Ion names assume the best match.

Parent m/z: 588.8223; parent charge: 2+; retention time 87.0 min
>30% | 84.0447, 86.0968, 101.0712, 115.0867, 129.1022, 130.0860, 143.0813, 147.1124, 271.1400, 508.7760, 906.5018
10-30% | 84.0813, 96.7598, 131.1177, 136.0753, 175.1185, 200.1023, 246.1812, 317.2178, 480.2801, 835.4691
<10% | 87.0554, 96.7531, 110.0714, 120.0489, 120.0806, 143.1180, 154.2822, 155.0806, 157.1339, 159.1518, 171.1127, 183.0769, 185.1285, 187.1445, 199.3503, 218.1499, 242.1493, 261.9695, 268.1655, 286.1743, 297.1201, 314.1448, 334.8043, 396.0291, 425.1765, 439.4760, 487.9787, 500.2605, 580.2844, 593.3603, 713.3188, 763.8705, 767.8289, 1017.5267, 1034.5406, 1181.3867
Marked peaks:
y1 147.1124
y2 246.1812
y3 317.2178
y4 480.2801
y5 593.3603
y7 835.4691
y8 906.5018
b2 143.0813
b3 271.1400
y1-H2O 129.1022
y1-NH3 130.0860
y9-NH3 1017.5267
a2 115.0867
internal AV-CO 143.1180
internal AV 171.1127
internal AQ 200.1023
internal QL 242.1493
internal QAN 314.1448
imm Q-NH3 84.0447
imm K-NH3 84.0813
imm L/I 86.0968
imm N 87.0554
imm Q 101.0712
imm Y 136.0753
Possible peptides:
  AAQANQLYAVK [confident]
Elemental formula: C52H85N15O16
Monoisotopic mass: 1175.6299 Da
Precursor mass error: +0.1 ppm
Matched intensity: 76%
Bond coverage: 8 of 10
Source protein: Uncharacterized protein (TRIADDRAFT_55173, B3RU66)
Residues: 445-455

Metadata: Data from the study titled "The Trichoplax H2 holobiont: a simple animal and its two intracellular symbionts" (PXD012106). The sample is from Trichoplax sp. H2. Recorded for this sample: material: whole animals. Digested with trypsin. Mass spectrometer Q Exactive, fragmentation HCD.